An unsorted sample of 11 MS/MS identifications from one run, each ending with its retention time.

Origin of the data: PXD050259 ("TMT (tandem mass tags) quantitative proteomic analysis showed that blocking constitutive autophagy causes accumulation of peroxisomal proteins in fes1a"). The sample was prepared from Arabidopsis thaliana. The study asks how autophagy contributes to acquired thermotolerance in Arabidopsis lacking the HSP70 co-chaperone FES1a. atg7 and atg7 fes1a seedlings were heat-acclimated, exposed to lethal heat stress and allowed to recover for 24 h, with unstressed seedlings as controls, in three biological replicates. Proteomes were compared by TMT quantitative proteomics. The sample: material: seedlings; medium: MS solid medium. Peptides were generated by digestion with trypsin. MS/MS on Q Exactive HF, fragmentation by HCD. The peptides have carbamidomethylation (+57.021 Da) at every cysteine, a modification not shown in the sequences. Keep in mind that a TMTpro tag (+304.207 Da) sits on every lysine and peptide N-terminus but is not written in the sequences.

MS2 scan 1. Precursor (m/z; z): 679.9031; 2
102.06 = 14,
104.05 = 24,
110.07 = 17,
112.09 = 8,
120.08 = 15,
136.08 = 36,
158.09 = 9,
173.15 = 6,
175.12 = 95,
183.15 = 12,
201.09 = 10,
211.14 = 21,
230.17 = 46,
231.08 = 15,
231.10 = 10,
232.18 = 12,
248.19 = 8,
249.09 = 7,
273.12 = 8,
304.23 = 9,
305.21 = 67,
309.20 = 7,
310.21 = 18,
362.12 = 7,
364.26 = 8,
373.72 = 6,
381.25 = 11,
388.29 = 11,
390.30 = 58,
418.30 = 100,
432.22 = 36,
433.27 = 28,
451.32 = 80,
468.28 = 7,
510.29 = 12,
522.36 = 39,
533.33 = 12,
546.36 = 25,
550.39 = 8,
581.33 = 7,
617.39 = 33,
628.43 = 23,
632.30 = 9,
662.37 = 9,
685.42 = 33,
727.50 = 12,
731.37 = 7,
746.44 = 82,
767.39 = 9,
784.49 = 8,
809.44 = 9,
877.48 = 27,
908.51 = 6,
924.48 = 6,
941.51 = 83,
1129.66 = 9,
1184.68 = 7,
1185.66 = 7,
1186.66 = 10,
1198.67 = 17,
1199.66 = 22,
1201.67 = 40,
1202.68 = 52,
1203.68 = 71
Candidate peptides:
1) LPLVAEAADR (confident)
Fragment assignments: 175.12 is y1, 432.22 is y4, 632.30 is y6, 731.37 is y7, 941.51 is y9, 418.30 is b1, 628.43 is b3, 727.50 is b4, 1184.68 is b9, 158.09 is y1-NH3, 273.12 is y2-NH3, 924.48 is y9-NH3, 390.30 is a1, 310.21 is PLV internal, 381.25 is PLVA internal, 510.29 is PLVAE internal, 581.33 is PLVAEA internal, 102.06 is imm E, 112.09 is imm R-NH3, 305.21 is intact tag
Retention time: 65.5 min

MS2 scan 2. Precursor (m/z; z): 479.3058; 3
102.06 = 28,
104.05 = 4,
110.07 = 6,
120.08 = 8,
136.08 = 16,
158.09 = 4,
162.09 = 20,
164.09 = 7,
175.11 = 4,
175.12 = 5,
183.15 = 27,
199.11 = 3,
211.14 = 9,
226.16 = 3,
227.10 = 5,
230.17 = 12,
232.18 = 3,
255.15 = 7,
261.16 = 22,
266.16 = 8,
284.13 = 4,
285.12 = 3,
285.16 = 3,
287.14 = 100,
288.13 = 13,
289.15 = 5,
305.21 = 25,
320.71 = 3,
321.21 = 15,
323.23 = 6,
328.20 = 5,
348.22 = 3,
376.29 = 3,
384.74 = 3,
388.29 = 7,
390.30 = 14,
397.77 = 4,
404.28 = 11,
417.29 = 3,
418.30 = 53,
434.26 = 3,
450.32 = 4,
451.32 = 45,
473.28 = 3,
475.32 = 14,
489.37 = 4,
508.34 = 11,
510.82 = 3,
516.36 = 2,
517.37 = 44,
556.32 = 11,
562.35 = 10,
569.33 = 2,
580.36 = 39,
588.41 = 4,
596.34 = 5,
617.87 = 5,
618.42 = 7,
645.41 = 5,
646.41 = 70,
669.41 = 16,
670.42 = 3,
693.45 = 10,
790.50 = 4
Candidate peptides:
1) LVEPLEK (confident)
Fragment assignments: 451.32 is y1, 226.16 is y1(2+), 580.36 is y2, 693.45 is y3, 790.50 is y4, 418.30 is b1, 517.37 is b2, 646.41 is b3, 562.35 is y2-H2O, 390.30 is a1, 489.37 is a2, 618.42 is a3, 102.06 is imm E, 305.21 is intact tag
Retention time: 60.7 min

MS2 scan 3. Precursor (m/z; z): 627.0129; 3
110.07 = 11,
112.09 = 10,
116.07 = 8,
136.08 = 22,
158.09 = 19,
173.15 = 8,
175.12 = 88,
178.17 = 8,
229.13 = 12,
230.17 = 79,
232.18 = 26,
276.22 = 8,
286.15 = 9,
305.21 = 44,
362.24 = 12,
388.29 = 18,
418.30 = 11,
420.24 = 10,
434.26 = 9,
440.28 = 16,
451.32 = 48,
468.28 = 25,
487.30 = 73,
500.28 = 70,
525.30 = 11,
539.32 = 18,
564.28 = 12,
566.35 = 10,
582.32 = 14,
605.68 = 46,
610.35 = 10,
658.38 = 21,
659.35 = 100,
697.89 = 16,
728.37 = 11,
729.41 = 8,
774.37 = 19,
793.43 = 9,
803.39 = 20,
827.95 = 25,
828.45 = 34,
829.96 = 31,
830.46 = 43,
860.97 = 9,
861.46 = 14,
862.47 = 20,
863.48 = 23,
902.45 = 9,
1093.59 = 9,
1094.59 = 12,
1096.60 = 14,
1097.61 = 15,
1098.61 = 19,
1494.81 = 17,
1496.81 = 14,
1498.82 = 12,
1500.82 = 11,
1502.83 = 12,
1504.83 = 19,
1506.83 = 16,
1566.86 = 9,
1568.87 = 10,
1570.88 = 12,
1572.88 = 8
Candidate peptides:
1) YAAGTKDM[+15.9949]LER (confident)
Fragment assignments: 175.12 is y1, 564.28 is y4, 468.28 is b1, 539.32 is b2, 610.35 is b3, 658.38 is b7(2+), 158.09 is y1-NH3, 286.15 is y2-H2O, 500.28 is y4-CH4SO, 1093.59 is y6-H2O, 1094.59 is y6-NH3, 440.28 is a1, 605.68 is prec-CH4SO(3+), 112.09 is imm R-NH3, 136.08 is imm Y, 305.21 is intact tag
Retention time: 36.2 min

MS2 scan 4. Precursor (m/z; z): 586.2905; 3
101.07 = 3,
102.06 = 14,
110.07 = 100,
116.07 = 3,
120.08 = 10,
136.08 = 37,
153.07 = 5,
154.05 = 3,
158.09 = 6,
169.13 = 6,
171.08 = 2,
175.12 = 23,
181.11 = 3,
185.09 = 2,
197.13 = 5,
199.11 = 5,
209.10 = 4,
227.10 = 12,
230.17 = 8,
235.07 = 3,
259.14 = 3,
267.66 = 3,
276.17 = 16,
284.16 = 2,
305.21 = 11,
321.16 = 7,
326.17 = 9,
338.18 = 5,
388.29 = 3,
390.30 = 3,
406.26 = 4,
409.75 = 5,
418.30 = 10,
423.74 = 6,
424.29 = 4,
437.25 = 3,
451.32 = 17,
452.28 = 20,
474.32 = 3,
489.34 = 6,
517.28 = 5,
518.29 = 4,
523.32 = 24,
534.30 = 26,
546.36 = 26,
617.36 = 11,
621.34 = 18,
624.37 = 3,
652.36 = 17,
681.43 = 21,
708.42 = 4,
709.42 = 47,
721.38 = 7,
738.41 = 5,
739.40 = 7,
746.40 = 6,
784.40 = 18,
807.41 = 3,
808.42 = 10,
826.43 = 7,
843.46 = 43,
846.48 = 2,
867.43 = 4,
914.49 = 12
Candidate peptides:
1) FAESSM[+15.9949]YSPVYR (confident)
Fragment assignments: 175.12 is y1, 338.18 is y2, 437.25 is y3, 534.30 is y4, 267.66 is y4(2+), 621.34 is y5, 784.40 is y6, 452.28 is b1, 523.32 is b2, 652.36 is b3, 739.40 is b4, 826.43 is b5, 158.09 is y1-NH3, 321.16 is y2-NH3, 517.28 is y4-NH3, 259.14 is y4-NH3(2+), 867.43 is y7-CH4SO, 721.38 is b4-H2O, 808.42 is b5-H2O, 424.29 is a1, 624.37 is a3, 284.16 is SPV internal, 102.06 is imm E, 120.08 is imm F, 136.08 is imm Y, 305.21 is intact tag
Retention time: 53.7 min

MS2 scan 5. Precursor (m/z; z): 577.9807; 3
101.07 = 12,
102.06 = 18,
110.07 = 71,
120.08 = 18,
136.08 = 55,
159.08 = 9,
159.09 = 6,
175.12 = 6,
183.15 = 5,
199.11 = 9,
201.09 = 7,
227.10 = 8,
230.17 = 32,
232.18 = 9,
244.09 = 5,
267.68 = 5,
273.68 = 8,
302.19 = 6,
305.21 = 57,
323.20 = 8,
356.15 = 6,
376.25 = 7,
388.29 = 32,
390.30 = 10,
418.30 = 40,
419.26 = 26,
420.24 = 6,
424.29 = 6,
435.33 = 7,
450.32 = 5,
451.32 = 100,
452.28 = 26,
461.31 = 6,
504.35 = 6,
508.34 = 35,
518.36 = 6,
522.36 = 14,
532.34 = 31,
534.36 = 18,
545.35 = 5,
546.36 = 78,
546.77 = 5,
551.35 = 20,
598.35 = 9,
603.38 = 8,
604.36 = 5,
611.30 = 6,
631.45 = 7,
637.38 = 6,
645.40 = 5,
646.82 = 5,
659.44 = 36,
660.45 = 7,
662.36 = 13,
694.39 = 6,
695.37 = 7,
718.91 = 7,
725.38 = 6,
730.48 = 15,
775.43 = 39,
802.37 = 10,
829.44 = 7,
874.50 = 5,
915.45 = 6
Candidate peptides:
1) LQLAEDCM[+15.9949]K (confident)
Fragment assignments: 451.32 is y1, 598.35 is y2, 418.30 is b1, 546.36 is b2, 659.44 is b3, 730.48 is b4, 534.36 is y2-CH4SO, 694.39 is y3-CH4SO, 390.30 is a1, 518.36 is a2, 631.45 is a3, 101.07 is imm Q, 102.06 is imm E, 305.21 is intact tag
Retention time: 52.2 min

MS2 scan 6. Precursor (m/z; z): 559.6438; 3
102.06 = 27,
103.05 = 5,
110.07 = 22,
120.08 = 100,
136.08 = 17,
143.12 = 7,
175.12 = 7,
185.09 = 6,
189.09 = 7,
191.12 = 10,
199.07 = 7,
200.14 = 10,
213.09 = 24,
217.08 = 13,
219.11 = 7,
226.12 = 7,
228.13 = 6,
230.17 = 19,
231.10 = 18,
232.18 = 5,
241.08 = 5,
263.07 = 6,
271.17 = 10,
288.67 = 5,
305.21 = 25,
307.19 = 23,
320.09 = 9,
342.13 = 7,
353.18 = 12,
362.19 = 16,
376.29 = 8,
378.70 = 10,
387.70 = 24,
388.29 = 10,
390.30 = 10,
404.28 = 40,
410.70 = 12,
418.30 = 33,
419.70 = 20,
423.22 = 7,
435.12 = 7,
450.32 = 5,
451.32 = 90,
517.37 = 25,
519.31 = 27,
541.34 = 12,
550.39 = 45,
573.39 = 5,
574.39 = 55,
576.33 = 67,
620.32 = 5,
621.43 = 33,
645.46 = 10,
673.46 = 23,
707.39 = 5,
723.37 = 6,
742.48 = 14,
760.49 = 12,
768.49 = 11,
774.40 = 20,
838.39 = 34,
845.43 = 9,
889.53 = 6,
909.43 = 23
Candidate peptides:
1) VDGM[+15.9949]DAFAVK (confident)
Fragment assignments: 451.32 is y1, 550.39 is y2, 621.43 is y3, 768.49 is y4, 404.28 is b1, 519.31 is b2, 576.33 is b3, 723.37 is b4, 838.39 is b5, 909.43 is b6, 774.40 is b5-CH4SO, 845.43 is b6-CH4SO, 376.29 is a1, 191.12 is AF-CO internal, 219.11 is AF internal, 263.07 is M[+15.9949]D internal, 320.09 is DGM[+15.9949] internal, 435.12 is DGM[+15.9949]D internal, 120.08 is imm F, 305.21 is intact tag
Retention time: 56.8 min

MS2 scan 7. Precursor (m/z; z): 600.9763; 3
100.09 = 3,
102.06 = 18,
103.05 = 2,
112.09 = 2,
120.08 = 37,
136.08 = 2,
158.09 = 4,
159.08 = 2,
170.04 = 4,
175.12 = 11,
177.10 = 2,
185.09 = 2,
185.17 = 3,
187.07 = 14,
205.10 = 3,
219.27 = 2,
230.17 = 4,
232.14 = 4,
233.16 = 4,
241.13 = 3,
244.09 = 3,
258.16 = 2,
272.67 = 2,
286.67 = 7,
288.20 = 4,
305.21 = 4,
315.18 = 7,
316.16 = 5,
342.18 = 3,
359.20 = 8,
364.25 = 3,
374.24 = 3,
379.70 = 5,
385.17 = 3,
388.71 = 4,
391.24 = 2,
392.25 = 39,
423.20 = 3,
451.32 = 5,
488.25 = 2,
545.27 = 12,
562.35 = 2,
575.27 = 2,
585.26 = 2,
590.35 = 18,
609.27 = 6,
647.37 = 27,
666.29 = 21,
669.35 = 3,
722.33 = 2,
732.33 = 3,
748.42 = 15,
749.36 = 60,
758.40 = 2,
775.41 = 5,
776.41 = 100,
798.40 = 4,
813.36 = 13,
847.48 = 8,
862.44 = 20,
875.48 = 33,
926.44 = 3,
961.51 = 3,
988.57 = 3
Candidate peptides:
1) SPTGEVIFGGETM[+15.9949]R (confident)
Fragment assignments: 175.12 is y1, 423.20 is y3, 609.27 is y5, 666.29 is y6, 813.36 is y7, 926.44 is y8, 392.25 is b1, 590.35 is b3, 647.37 is b4, 776.41 is b5, 875.48 is b6, 988.57 is b7, 158.09 is y1-NH3, 258.16 is y2-CH4SO, 359.20 is y3-CH4SO, 488.25 is y4-CH4SO, 545.27 is y5-CH4SO, 749.36 is y7-CH4SO, 862.44 is y8-CH4SO, 961.51 is y9-CH4SO, 758.40 is b5-H2O, 364.25 is a1, 562.35 is a3, 748.42 is a5, 847.48 is a6, 159.08 is TG internal, 177.10 is FG-CO internal, 187.07 is GE internal, 205.10 is FG internal, 244.09 is GGE internal, 385.17 is PTGE internal, 102.06 is imm E, 112.09 is imm R-NH3, 120.08 is imm F, 305.21 is intact tag
Retention time: 54.3 min

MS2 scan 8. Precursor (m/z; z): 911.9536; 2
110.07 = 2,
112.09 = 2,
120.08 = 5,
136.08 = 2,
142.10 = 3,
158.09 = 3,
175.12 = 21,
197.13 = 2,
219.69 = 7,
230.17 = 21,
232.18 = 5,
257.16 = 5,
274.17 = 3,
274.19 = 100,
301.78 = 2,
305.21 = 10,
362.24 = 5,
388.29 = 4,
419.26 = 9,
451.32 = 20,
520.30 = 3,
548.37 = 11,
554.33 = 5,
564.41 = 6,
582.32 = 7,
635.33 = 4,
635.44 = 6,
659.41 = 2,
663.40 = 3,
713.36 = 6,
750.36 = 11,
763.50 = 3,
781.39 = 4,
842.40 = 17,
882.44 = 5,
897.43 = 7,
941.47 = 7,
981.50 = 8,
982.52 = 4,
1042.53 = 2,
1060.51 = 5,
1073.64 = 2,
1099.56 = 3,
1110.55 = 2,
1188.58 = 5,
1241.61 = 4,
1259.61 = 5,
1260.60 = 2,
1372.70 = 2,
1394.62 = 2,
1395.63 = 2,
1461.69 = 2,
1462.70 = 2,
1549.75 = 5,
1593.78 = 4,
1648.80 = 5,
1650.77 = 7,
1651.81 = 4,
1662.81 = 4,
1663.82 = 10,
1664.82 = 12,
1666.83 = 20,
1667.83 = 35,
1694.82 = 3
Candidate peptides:
1) GGYMEVTGFTSDVR (confident)
Fragment assignments: 175.12 is y1, 274.19 is y2, 781.39 is y7, 882.44 is y8, 981.50 is y9, 1110.55 is y10, 1241.61 is y11, 1461.69 is y13, 362.24 is b1, 419.26 is b2, 582.32 is b3, 713.36 is b4, 842.40 is b5, 941.47 is b6, 1042.53 is b7, 1099.56 is b8, 1648.80 is b13, 158.09 is y1-NH3, 257.16 is y2-NH3, 554.33 is a3, 112.09 is imm R-NH3, 120.08 is imm F, 136.08 is imm Y, 305.21 is intact tag, 1462.70 is y13 13C
Retention time: 67.1 min

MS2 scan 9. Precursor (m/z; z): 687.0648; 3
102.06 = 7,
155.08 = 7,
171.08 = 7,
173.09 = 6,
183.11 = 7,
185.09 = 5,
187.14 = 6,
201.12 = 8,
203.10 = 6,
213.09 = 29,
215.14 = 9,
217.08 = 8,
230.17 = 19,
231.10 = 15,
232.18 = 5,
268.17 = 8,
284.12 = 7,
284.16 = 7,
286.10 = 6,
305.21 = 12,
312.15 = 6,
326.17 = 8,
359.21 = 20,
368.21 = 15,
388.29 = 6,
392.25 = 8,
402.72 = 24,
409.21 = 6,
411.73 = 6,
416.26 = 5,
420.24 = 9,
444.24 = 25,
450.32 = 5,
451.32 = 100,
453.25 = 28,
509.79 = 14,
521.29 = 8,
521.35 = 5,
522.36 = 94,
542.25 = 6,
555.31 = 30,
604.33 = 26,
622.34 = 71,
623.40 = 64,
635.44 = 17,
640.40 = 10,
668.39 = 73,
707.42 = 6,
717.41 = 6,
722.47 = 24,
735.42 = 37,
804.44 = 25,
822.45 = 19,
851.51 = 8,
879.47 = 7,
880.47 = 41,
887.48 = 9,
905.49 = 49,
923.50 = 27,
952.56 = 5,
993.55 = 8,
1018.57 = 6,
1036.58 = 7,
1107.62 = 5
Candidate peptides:
1) DTTISTLATEVTAK (confident)
Fragment assignments: 451.32 is y1, 522.36 is y2, 623.40 is y3, 722.47 is y4, 851.51 is y5, 952.56 is y6, 420.24 is b1, 521.29 is b2, 622.34 is b3, 735.42 is b4, 822.45 is b5, 923.50 is b6, 1036.58 is b7, 1107.62 is b8, 604.33 is b3-H2O, 717.41 is b4-H2O, 804.44 is b5-H2O, 905.49 is b6-H2O, 1018.57 is b7-H2O, 392.25 is a1, 707.42 is a4, 155.08 is AT-H2O internal, 173.09 is AT internal, 183.11 is IS-H2O internal, 185.09 is TT-H2O internal, 187.14 is TI-CO internal, 201.12 is IS internal, 203.10 is TT internal, 213.09 is TE-H2O internal, 215.14 is TI internal, 231.10 is TE internal, 102.06 is imm E, 305.21 is intact tag
Retention time: 74.8 min

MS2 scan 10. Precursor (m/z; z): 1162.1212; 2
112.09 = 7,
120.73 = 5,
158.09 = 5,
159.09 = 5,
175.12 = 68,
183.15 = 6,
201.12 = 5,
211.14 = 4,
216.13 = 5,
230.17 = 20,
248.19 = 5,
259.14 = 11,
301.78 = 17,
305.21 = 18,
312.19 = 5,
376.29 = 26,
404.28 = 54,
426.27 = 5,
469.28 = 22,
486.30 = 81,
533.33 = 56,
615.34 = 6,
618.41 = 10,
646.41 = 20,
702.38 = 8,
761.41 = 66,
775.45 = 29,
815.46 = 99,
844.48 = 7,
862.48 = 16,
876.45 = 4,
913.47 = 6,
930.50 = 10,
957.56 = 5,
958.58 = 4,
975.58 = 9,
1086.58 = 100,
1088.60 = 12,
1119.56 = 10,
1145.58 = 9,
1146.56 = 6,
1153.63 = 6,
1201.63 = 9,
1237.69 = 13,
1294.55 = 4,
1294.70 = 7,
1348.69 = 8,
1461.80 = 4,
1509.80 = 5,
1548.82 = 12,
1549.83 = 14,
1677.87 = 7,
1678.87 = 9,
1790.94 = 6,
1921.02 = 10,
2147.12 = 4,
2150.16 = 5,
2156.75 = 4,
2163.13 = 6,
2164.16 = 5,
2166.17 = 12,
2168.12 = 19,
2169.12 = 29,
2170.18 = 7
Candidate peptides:
1) VEIESLFDGVDLSEPLTR (confident)
Fragment assignments: 175.12 is y1, 486.30 is y4, 615.34 is y5, 702.38 is y6, 815.46 is y7, 930.50 is y8, 1086.58 is y10, 1348.69 is y12, 1790.94 is y16, 404.28 is b1, 533.33 is b2, 646.41 is b3, 775.45 is b4, 862.48 is b5, 975.58 is b6, 1294.70 is b9, 158.09 is y1-NH3, 259.14 is y2-NH3, 469.28 is y4-NH3, 913.47 is y8-NH3, 844.48 is b5-H2O, 957.56 is b6-H2O, 376.29 is a1, 618.41 is a3, 183.15 is PL-CO internal, 201.12 is SL internal, 211.14 is PL internal, 312.19 is PLT internal, 112.09 is imm R-NH3, 305.21 is intact tag
Retention time: 80.0 min

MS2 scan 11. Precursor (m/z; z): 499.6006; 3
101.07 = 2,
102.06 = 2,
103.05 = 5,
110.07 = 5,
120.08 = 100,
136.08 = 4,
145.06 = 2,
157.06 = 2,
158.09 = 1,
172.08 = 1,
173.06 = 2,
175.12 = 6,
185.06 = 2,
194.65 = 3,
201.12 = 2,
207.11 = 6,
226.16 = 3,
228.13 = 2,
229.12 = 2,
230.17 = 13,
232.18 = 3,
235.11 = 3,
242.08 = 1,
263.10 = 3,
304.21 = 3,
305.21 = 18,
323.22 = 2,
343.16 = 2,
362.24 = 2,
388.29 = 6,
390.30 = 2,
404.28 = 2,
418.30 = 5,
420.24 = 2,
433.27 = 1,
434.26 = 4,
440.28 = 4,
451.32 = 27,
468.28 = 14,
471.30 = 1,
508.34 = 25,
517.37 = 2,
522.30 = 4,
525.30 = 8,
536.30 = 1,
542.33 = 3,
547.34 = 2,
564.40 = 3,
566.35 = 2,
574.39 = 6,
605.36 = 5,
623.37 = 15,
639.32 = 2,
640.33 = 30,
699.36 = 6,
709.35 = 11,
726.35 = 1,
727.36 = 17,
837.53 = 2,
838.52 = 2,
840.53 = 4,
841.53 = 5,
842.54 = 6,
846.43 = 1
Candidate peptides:
1) YGDSFDGK (confident)
Fragment assignments: 451.32 is y1, 226.16 is y1(2+), 508.34 is y2, 623.37 is y3, 468.28 is b1, 525.30 is b2, 640.33 is b3, 727.36 is b4, 605.36 is y3-H2O, 709.35 is b4-H2O, 440.28 is a1, 699.36 is a4, 145.06 is GD-CO internal, 173.06 is GD internal, 207.11 is SF-CO internal, 235.11 is SF internal, 263.10 is FD internal, 120.08 is imm F, 136.08 is imm Y, 305.21 is intact tag
Retention time: 47.6 min